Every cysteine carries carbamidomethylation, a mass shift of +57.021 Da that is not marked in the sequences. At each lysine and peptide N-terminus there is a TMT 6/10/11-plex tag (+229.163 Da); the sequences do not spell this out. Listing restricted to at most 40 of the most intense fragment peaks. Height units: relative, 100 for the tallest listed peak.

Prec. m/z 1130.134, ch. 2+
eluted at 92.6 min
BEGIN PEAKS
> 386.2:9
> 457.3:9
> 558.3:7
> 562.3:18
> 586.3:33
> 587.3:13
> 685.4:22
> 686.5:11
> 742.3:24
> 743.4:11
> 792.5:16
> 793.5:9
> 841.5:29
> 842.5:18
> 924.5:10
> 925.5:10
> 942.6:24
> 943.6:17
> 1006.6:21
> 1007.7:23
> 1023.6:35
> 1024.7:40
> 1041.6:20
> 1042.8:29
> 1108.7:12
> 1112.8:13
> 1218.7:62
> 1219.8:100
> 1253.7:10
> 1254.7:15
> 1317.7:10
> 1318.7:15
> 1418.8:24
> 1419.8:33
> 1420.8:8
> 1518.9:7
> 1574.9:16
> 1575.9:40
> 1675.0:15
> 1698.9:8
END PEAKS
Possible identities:
1. GVAEVGVTVPDTITEWK: 0.99
Modified residues: only the fixed ones; Formula: C97[13C]8H169N21[15N]2O31; Peptide ends: one end was not made by the enzyme; Residues the ladder does not order: G1-V2, P10-D11, T12-I13, T14-E15, W16-K17
Annotated peaks: 386.2 b2; 457.3 b3; 558.3 a4; 562.3 y2; 586.3 b4; 587.3 b4 13C; 685.4 b5; 686.5 b5 13C; 742.3 b6; 743.4 b6 13C; 792.5 y4; 793.5 y4 13C; 841.5 b7; 842.5 b7 13C; 924.5 b8-18; 942.6 b8; 943.6 b8 13C; 1006.6 y6; 1023.6 b9-18; 1041.6 b9; 1218.7 y8; 1253.7 b11; 1317.7 y9; 1418.8 y10; 1574.9 y12

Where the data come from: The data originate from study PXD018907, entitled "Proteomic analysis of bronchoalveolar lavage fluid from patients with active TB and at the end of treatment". In terms of species, the sample is from Homo sapiens. Recorded for this sample: material: bronchoalveolar lavage fluid supernatant; mixed groups: active TB pretreatment and end of treatment in one TMT set; extract: albumin and IgG depleted, C18 StageTip fractionated peptides; fraction: fraction 3. The proteins underwent trypsin digestion. Instrument: Orbitrap Fusion Lumos, CID. Expect fragment mass errors of up to 0.5 m/z.